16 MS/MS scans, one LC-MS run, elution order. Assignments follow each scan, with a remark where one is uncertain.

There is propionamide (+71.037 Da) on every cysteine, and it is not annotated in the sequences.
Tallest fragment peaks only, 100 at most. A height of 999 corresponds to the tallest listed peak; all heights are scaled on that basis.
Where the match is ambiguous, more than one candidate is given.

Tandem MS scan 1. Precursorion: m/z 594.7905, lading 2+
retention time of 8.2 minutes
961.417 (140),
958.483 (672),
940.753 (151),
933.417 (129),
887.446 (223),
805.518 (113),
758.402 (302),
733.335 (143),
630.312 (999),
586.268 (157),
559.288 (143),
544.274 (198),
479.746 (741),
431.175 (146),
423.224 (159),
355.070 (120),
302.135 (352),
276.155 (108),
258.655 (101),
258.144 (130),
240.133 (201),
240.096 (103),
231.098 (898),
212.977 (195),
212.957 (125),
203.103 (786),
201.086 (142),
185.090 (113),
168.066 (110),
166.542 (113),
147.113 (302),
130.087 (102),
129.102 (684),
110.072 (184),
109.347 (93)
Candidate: TEAEKPEQEK (confidence 99%)
Molecular formula: C49H81N13O21; Calculated mass: 1187.5670 Da; Error: -0.5 ppm; Bond coverage: 6 of 9; Measured neutral mass: 1187.566 Da; Order not shown by the fragments: T1-E2, P6-Q8
Fragment matches: 147.113 y1; 276.155 y2; 630.312 y5; 758.402 y6; 887.446 y7; 958.483 y8; 479.746 y8(2+); 231.098 b2; 302.135 b3; 431.175 b4; 129.102 y1-H2O; 130.087 y1-NH3; 258.144 y2-H2O; 203.103 a2; 201.086 int. EA

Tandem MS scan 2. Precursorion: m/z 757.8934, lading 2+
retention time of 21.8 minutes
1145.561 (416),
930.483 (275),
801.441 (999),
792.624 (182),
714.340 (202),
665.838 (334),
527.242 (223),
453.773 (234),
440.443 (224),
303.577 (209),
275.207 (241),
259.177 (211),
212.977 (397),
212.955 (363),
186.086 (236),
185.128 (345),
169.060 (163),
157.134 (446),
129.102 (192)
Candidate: ALGQSQEPSLNDKK (confidence 90%)
Molecular formula: C63H107N19O24; Calculated mass: 1513.7736 Da; Error: -0.9 ppm; Bond coverage: 5 of 13; Species: Bos taurus; Measured neutral mass: 1513.772 Da; Order not shown by the fragments: A1-L2, G3-Q4, S5-Q6, P8-D12
Fragment matches: 275.207 y2; 801.441 y7; 930.483 y8; 1145.561 y10; 665.838 y12(2+); 185.128 b2; 714.340 b7; 129.102 y1-H2O; 157.134 a2; 186.086 int. GQ; 527.242 int. PSLND

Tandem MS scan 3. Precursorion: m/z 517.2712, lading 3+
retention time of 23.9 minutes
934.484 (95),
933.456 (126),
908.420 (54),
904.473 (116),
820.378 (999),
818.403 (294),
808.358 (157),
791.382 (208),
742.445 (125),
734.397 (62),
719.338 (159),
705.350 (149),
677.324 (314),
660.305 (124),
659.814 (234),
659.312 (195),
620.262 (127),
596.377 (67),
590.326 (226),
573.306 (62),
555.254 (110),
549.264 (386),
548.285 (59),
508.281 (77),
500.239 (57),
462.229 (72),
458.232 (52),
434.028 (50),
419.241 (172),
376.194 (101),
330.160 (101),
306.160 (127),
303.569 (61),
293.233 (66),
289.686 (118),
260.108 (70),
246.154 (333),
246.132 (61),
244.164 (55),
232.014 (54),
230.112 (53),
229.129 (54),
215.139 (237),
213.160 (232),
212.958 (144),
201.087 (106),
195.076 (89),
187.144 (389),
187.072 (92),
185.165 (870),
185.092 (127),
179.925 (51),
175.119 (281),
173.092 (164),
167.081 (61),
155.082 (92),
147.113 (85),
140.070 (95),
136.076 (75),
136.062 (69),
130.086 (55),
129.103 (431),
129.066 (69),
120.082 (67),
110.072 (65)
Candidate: KVLATTQMQSTDAR (confidence 90%)
Molecular formula: C63H112N20O23S; Calculated mass: 1548.7930 Da; Error: -0.8 ppm; Bond coverage: 6 of 13; Measured neutral mass: 1548.792 Da; Order not shown by the fragments: K1-Q7, T11-D12
Fragment matches: 175.119 y1; 246.154 y2; 462.229 y4; 549.264 y5; 677.324 y6; 808.358 y7; 742.445 b7; 229.129 y2-NH3; 659.312 y6-H2O; 660.305 y6-NH3; 330.160 y6-H2O(2+); 596.377 b6-H2O

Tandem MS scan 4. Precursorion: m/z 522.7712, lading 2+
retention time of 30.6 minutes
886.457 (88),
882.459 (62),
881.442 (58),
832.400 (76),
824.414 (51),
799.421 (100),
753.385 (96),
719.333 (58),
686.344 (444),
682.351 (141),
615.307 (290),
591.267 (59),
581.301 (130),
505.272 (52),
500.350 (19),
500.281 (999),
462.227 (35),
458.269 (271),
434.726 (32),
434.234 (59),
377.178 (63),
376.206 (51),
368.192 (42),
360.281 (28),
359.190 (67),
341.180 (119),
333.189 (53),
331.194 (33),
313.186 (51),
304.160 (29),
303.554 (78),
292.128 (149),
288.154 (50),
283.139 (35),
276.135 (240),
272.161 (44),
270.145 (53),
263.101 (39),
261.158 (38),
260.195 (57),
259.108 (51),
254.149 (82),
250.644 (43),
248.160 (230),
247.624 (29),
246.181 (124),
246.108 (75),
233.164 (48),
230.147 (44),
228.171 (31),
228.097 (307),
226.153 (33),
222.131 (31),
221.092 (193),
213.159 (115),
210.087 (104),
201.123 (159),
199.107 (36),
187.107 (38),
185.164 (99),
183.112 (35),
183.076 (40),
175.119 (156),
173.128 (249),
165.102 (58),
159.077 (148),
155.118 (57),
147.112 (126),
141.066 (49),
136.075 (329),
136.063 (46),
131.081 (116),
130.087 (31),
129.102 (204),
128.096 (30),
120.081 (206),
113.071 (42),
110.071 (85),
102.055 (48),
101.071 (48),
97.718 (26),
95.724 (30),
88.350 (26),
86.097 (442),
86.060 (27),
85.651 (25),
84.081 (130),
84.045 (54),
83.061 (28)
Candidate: ASSLADPVER (confidence 99%)
Molecular formula: C43H73N13O17; Calculated mass: 1043.5247 Da; Error: +3.0 ppm; Bond coverage: 7 of 9; Species: Bos taurus; Measured neutral mass: 1043.528 Da; Order not shown by the fragments: A1-S2, P7-V8
Fragment matches: 175.119 y1; 304.160 y2; 500.281 y4; 615.307 y5; 686.344 y6; 799.421 y7; 886.457 y8; 159.077 b2; 246.108 b3; 359.190 b4; 434.726 y8-H2O(2+); 141.066 b2-H2O; 228.097 b3-H2O; 341.180 b4-H2O; 131.081 a2; 331.194 a4; 254.149 int. SLA-H2O; 270.145 int. SSL-H2O; 272.161 int. SLA; 288.154 int. SSL; 84.045 Imm-E-H2O; 86.097 Imm-L/I; 102.055 Imm-E
Likely also present: YGAATFTSAR (2+, m/z 522.76): 221.092 b2; 292.128 b3; 333.189 y3; 434.234 y4; 581.301 y5; 682.351 y6; 753.385 y7; 881.442 y9

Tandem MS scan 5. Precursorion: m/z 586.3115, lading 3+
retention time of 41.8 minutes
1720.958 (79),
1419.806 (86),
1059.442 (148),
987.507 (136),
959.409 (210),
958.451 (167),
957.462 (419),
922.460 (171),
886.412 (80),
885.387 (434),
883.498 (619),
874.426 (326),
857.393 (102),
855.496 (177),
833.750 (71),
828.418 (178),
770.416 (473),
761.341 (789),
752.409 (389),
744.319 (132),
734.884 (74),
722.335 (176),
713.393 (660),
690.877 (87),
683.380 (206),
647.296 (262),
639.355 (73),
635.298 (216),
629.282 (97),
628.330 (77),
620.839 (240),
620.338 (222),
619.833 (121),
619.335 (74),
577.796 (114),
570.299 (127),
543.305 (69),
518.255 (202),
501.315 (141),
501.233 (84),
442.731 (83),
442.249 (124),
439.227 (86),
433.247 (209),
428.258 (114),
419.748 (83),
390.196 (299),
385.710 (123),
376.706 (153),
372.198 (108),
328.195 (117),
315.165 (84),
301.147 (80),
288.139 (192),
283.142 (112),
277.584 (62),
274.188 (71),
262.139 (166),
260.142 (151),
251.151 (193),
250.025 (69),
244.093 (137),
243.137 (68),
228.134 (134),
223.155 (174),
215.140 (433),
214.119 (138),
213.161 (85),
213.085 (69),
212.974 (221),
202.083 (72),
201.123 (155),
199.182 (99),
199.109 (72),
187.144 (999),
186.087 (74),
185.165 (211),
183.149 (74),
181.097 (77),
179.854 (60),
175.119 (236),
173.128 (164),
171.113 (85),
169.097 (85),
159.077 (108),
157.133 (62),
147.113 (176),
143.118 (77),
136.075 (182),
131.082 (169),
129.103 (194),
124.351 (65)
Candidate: SAGRPTISLLNEQGADK (confidence 99%)
Molecular formula: C73H125N23O27; Calculated mass: 1755.9115 Da; Error: +0.7 ppm; Bond coverage: 12 of 16; Species: Bos taurus; Measured neutral mass: 1755.913 Da; Order not shown by the fragments: S1-A2, G3-R4, P5-T6, G14-A15
Fragment matches: 147.113 y1; 262.139 y2; 390.196 y4; 518.255 y5; 647.296 y6; 761.341 y7; 874.426 y8; 987.507 y9; 159.077 b2; 372.198 b4; 570.299 b6; 683.380 b7; 770.416 b8; 385.710 b8(2+); 883.498 b9; 442.249 b9(2+); 620.338 b12(2+); 129.103 y1-H2O; 315.165 y3-H2O; 501.233 y5-NH3; 629.282 y6-H2O; 744.319 y7-NH3; 857.393 y8-NH3; 752.409 b8-H2O; 376.706 b8-H2O(2+); 433.247 b9-H2O(2+); 131.082 a2; 244.093 int. GAD; 620.839 b12(2+) iso1
Likely also present: TLEDPDLNVR (2+, m/z 586.30): 175.119 y1; 215.140 b2; 274.188 y2; 501.315 y4; 713.393 y6; 828.418 y7; 957.462 y8

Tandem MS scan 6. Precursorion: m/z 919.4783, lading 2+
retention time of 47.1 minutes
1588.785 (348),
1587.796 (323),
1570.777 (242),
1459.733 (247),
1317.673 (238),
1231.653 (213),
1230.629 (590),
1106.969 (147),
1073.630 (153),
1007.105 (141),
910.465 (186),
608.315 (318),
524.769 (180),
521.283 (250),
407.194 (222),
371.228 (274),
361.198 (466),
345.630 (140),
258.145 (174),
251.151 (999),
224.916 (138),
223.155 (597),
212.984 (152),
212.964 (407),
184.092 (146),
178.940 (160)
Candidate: HLQAASPELTQAAIMEK (confidence 90%)
Molecular formula: C79H132N22O26S; Calculated mass: 1836.9404 Da; Error: +0.9 ppm; Bond coverage: 6 of 16; Species: Bos taurus; Measured neutral mass: 1836.942 Da; Order not shown by the fragments: H1-L2, P7-T10, Q11-I14, M15-K17
Fragment matches: 407.194 y3; 1230.629 y11; 1317.673 y12; 1459.733 y14; 1587.796 y15; 251.151 b2; 521.283 b5; 608.315 b6; 524.769 b10(2+); 258.145 y2-H2O; 1570.777 y15-NH3; 361.198 b3-H2O; 223.155 a2; 910.465 prec-H2O(2+)

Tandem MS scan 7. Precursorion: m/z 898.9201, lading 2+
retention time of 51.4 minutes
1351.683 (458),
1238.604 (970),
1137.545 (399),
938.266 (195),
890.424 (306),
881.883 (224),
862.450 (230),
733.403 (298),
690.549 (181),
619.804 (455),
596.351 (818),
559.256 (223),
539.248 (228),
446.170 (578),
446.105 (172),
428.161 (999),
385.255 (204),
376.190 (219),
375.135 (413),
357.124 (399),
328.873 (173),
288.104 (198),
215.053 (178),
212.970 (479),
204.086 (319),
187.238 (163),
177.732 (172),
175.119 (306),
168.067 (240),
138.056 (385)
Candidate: [Acetyl]-MNSAITTCEHPNPLR (confidence 99%)
Molecular formula: C74H121N23O25S2; Calculated mass: 1795.8345 Da; Error: -4.9 ppm; Bond coverage: 10 of 14; Measured neutral mass: 1795.826 Da; Order not shown by the fragments: M1-N2, T7-C8, P11-N12, P13-L14
Fragment matches: 175.119 y1; 385.255 y3; 596.351 y5; 733.403 y6; 862.450 y7; 1137.545 y9; 1238.604 y10; 619.804 y10(2+); 1351.683 y11; 288.104 b2; 375.135 b3; 446.170 b4; 559.256 b5; 357.124 b3-H2O; 428.161 b4-H2O; 890.424 prec-NH3(2+)

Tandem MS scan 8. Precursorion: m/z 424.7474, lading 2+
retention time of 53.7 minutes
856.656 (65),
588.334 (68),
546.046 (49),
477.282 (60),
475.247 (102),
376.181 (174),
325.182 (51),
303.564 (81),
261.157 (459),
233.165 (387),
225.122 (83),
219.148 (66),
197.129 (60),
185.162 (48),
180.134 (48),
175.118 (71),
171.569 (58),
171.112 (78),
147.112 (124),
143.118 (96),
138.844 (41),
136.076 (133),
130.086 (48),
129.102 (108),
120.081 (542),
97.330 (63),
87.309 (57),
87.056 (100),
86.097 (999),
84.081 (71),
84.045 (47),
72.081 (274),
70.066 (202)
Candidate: FLVIDNK (confidence 60%) or anything else (confidence 40%)
Measured neutral mass: 847.480 Da
Fragment matches: 147.112 y1; 376.181 y3; 261.157 b2; 588.334 b5; 129.102 y1-H2O; 130.086 y1-NH3; 233.165 a2; 72.081 Imm-V; 84.081 Imm-K-NH3; 86.097 Imm-L/I; 87.056 Imm-N; 120.081 Imm-F

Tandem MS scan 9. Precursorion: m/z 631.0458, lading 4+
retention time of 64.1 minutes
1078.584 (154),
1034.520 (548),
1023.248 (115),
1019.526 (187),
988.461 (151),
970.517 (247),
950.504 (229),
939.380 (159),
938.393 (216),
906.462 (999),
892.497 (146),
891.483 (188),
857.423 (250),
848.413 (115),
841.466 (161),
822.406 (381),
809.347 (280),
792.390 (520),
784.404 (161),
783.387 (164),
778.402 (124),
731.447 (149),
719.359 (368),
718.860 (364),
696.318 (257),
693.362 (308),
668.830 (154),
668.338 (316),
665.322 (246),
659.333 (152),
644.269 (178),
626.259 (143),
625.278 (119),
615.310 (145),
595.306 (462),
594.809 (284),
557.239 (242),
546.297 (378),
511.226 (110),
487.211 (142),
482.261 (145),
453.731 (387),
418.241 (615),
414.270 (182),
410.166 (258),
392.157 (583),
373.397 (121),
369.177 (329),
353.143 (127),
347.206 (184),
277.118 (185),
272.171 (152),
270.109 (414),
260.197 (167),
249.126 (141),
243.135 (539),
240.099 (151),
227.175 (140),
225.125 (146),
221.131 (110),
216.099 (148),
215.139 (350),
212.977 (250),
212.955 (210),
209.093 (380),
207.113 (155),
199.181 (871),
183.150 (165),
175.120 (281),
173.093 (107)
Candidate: EPGSGFSFEFTEQQKEFQATAR (confidence 99%)
Molecular formula: C112H161N29O38; Calculated mass: 2520.1557 Da; Error: -0.6 ppm; Bond coverage: 12 of 21; Species: Bos taurus; Measured neutral mass: 2520.154 Da; Order not shown by the fragments: E1-F8, E12-Q13, T20-A21
Fragment matches: 175.120 y1; 347.206 y3; 418.241 y4; 546.297 y5; 693.362 y6; 822.406 y7; 950.504 y8; 1078.584 y9; 668.338 y11(2+); 718.860 y12(2+); 792.390 y13(2+); 809.347 b8; 938.393 b9; 594.809 y10-H2O(2+); 595.306 y10-NH3(2+); 659.333 y11-H2O(2+); 783.387 y13-H2O(2+); 848.413 y14-NH3(2+); 209.093 b2-H2O; 353.143 b4-H2O; 410.166 b5-H2O; 557.239 b6-H2O; 644.269 b7-H2O; 487.211 int. TEQQ; 719.359 y12(2+) iso1

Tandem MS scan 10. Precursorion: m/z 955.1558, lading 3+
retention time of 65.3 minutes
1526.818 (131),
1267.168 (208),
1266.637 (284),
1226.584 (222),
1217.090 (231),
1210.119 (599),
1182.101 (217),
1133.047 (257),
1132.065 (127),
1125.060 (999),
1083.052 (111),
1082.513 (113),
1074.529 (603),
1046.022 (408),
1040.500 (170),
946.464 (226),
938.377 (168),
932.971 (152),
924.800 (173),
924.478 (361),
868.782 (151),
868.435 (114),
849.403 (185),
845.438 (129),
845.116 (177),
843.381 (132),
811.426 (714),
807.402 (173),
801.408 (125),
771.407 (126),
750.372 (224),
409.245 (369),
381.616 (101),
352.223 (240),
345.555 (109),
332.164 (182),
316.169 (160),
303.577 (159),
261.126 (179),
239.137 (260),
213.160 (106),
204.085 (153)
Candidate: M[Oxidation]LALGITGPEGHELSRPEAVEAEATLR (confidence 90%)
Molecular formula: C122H203N35O42S; Calculated mass: 2862.4546 Da; Error: -3.1 ppm; Bond coverage: 8 of 26; Species: Bos taurus; Measured neutral mass: 2862.446 Da; Order not shown by the fragments: M1-L2, G5-I6, P9-E10, G11-E13, L14-R27
Fragment matches: 771.407 y14(2+); 932.971 y17(2+); 1046.022 y19(2+); 1074.529 y20(2+); 1125.060 y21(2+); 1210.119 y23(2+); 1266.637 y24(2+); 261.126 b2; 332.164 b3; 924.478 y17-NH3(2+)

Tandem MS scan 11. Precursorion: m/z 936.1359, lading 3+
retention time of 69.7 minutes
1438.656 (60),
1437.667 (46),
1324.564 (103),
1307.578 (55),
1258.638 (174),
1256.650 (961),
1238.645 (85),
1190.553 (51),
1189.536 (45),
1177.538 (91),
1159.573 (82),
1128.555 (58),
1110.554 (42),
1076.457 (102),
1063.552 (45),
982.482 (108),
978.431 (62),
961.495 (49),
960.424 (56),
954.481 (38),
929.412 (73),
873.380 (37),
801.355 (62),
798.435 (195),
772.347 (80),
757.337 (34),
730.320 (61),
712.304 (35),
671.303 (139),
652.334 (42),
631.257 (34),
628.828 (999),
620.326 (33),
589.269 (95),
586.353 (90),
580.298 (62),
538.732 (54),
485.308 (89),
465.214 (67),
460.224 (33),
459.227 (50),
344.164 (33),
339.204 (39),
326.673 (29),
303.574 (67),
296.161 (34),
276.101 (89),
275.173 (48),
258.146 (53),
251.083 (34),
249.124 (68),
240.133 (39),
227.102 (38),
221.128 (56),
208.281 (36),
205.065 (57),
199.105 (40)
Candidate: FTPETTSDVAAGM[Oxidation]LIPPTYPDTPIQK (confidence 90%)
Molecular formula: C126H196N28O42S; Calculated mass: 2805.3783 Da; Error: +2.7 ppm; Bond coverage: 12 of 25; Species: Bos taurus; Measured neutral mass: 2805.386 Da; Order not shown by the fragments: F1-T2, P3-V9, A10-G12, P17-T18, P20-D21, P23-I24, Q25-K26
Fragment matches: 275.173 y2; 485.308 y4; 586.353 y5; 798.435 y7; 961.495 y8; 580.298 y10(2+); 1256.650 y11; 628.828 y11(2+); 249.124 b2; 978.431 b9; 1177.538 b12; 1324.564 b13; 1437.667 b14; 258.146 y2-NH3; 1238.645 y11-H2O; 620.326 y11-NH3(2+); 960.424 b9-H2O; 221.128 a2; 199.105 int. TP; 205.065 int. GM[Oxidation]; 227.102 int. PE; 276.101 int. AGM[Oxidation]; 296.161 int. PPT; 339.204 int. PIQ; 631.257 int. PETTSD; 671.303 int. PPTYPD

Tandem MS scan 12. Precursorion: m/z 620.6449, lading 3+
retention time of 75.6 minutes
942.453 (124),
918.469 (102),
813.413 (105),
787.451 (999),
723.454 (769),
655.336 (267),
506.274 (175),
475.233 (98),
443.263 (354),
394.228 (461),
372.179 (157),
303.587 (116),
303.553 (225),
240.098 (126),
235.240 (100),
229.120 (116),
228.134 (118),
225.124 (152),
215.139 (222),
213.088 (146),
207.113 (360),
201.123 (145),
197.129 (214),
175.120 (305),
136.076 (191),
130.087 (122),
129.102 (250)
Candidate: EIEIAEQEMPALM[Oxidation]ALR (confidence 90%)
Molecular formula: C79H134N20O27S2; Calculated mass: 1858.9169 Da; Error: -2.1 ppm; Bond coverage: 6 of 15; Species: Bos taurus; Measured neutral mass: 1858.913 Da; Order not shown by the fragments: E1-E3, I4-Q7, P10-L12, M13-L15
Fragment matches: 175.120 y1; 506.274 y4; 787.451 y7; 394.228 y7(2+); 372.179 b3; 813.413 b7; 942.453 b8; 723.454 y7-CH4SO; 225.124 b2-H2O; 215.139 a2

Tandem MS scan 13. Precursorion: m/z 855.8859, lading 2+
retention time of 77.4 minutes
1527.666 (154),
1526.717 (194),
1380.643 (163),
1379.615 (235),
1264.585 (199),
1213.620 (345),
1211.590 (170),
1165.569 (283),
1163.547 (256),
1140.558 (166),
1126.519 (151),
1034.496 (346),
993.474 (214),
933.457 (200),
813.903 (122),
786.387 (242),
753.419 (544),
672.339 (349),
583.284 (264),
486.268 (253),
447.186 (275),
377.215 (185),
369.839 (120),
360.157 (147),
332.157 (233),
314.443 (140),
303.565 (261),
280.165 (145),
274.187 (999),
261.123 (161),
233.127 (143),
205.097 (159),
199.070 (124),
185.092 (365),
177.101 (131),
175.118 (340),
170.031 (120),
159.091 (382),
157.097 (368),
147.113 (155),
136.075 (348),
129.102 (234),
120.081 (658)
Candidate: SPFDTETFNWPDVR (confidence 90%)
Molecular formula: C78H107N19O25; Calculated mass: 1709.7686 Da; Error: -6.6 ppm; Bond coverage: 11 of 13; Species: Bos taurus; Measured neutral mass: 1709.757 Da; Order not shown by the fragments: S1-P2, P11-D12
Fragment matches: 175.118 y1; 274.187 y2; 486.268 y4; 672.339 y5; 786.387 y6; 933.457 y7; 1034.496 y8; 1163.547 y9; 1264.585 y10; 1379.615 y11; 185.092 b2; 332.157 b3; 447.186 b4; 157.097 a2; 360.157 int. PFD; 120.081 Imm-F; 159.091 Imm-W

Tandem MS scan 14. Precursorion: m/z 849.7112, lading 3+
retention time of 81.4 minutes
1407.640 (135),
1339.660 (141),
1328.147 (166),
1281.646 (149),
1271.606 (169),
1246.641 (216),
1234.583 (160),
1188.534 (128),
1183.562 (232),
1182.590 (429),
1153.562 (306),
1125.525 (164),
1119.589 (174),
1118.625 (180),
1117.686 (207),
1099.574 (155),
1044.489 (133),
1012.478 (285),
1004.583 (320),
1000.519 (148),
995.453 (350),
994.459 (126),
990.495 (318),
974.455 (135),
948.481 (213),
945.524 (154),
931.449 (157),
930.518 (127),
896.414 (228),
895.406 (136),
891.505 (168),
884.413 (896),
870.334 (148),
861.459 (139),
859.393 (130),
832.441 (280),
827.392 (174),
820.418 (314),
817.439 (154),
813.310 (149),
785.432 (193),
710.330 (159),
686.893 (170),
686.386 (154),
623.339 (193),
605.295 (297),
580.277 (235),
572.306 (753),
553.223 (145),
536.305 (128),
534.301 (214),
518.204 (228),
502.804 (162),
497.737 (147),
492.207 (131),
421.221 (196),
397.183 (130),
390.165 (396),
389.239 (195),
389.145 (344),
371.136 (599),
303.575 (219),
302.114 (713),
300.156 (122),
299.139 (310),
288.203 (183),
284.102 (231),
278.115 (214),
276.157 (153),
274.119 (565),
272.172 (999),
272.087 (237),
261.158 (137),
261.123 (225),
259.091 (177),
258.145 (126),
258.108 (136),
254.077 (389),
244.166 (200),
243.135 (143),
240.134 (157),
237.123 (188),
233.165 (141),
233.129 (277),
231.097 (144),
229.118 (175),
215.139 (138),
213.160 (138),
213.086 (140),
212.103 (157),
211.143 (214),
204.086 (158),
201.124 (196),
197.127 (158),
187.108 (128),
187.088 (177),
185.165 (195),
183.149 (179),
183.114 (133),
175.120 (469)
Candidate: DWSFPYEYNYGLQGGM[Oxidation]SFLEK (confidence 99%)
Molecular formula: C119H159N25O36S; Calculated mass: 2546.1100 Da; Error: +0.7 ppm; Bond coverage: 10 of 20; Species: Bos taurus; Measured neutral mass: 2546.112 Da; Order not shown by the fragments: D1-W2, F4-Y10, G11-L12, G15-M16, E20-K21
Fragment matches: 276.157 y2; 389.239 y3; 536.305 y4; 623.339 y5; 827.392 y7; 884.413 y8; 1012.478 y9; 1182.590 y11; 302.114 b2; 389.145 b3; 258.145 y2-H2O; 820.418 y8-CH4SO; 948.481 y9-CH4SO; 994.459 y9-H2O; 995.453 y9-NH3; 497.737 y9-H2O(2+); 1281.646 y12-CH4SO; 284.102 b2-H2O; 371.136 b3-H2O; 518.204 b4-H2O; 274.119 a2; 390.165 int. PYE

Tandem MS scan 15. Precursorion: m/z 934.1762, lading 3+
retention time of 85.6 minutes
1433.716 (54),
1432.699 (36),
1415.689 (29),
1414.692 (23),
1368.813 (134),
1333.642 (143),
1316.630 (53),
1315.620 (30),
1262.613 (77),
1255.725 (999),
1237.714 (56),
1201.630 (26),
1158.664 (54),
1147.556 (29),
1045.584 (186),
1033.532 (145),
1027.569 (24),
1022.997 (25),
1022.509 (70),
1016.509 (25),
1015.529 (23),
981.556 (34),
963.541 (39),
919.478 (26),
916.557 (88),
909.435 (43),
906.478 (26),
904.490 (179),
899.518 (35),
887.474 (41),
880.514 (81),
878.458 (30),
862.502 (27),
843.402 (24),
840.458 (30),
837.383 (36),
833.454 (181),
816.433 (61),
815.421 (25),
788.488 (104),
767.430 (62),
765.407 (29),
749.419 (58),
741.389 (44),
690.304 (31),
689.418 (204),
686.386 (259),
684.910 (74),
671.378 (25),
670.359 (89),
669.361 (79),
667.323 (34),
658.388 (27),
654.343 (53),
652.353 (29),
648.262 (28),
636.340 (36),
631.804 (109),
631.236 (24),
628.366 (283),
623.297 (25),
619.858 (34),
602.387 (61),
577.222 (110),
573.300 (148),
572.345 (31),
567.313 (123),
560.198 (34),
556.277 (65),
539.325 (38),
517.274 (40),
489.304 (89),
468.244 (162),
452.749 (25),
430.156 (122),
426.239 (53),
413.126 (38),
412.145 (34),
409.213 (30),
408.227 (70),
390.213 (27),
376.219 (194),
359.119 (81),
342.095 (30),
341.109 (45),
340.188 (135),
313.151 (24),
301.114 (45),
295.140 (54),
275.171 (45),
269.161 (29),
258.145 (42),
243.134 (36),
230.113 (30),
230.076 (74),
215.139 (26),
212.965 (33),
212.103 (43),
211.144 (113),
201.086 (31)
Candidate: NPTLFIFAENDAVIPLEQVSLLTQK (confidence 99%)
Molecular formula: C129H206N30O39; Calculated mass: 2799.5058 Da; Error: +0.3 ppm; Bond coverage: 21 of 24; Species: Bos taurus; Measured neutral mass: 2799.507 Da; Order not shown by the fragments: N1-P2, N10-D11, Q24-K25
Fragment matches: 275.171 y2; 376.219 y3; 489.304 y4; 602.387 y5; 689.418 y6; 788.488 y7; 916.557 y8; 1045.584 y9; 1158.664 y10; 1255.725 y11; 628.366 y11(2+); 1368.813 y12; 684.910 y12(2+); 212.103 b2; 313.151 b3; 426.239 b4; 573.300 b5; 686.386 b6; 833.454 b7; 904.490 b8; 1033.532 b9; 1262.613 b11; 1333.642 b12; 1432.699 b13; 258.145 y2-NH3; 899.518 y8-NH3; 1027.569 y9-H2O; 1237.714 y11-H2O; 619.858 y11-NH3(2+); 295.140 b3-H2O; 408.227 b4-H2O; 409.213 b4-NH3; 556.277 b5-NH3; 669.361 b6-NH3; 816.433 b7-NH3; 887.474 b8-NH3; 1015.529 b9-H2O; 1016.509 b9-NH3; 1315.620 b12-H2O; 1316.630 b12-NH3; 1414.692 b13-H2O; 1415.689 b13-NH3; 658.388 a6; 201.086 int. AE; 211.144 int. IP; 215.139 int. TL; 230.076 int. ND; 230.113 int. TQ; 243.134 int. LE; 301.114 int. NDA; 340.188 int. PLE; 341.109 int. END-H2O; 359.119 int. END; 430.156 int. AEND; 468.244 int. PLEQ; 567.313 int. PLEQV; 572.345 int. PTLFI; 654.343 int. PLEQVS

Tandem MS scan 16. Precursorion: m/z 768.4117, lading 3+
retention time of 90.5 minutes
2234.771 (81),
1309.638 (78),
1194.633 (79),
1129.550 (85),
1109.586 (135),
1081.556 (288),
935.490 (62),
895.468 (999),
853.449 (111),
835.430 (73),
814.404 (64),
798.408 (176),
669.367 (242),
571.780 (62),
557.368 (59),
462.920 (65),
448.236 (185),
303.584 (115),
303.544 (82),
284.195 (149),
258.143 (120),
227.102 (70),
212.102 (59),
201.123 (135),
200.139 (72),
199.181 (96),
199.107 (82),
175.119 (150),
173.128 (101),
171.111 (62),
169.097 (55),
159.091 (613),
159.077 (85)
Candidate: LGLISPAYFFLWPEAFLYR (confidence 90%)
Molecular formula: C118H163N23O25; Calculated mass: 2302.2190 Da; Error: -2.5 ppm; Bond coverage: 8 of 18; Species: Bos taurus; Measured neutral mass: 2302.213 Da; Order not shown by the fragments: L1-G2, I4-F10, A15-Y18
Fragment matches: 175.119 y1; 669.367 y5; 798.408 y6; 895.468 y7; 448.236 y7(2+); 1081.556 y8; 1194.633 y9; 171.111 b2; 284.195 b3; 1109.586 b10; 169.097 int. PA; 173.128 int. IS-CO; 199.107 int. PE-CO; 201.123 int. IS; 227.102 int. PE; 159.091 Imm-W

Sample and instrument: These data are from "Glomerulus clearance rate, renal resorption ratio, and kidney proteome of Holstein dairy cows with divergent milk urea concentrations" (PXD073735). The analysed material came from Bos taurus. The proteins were cleaved with trypsin. The mass spectrometer was Q Exactive HF.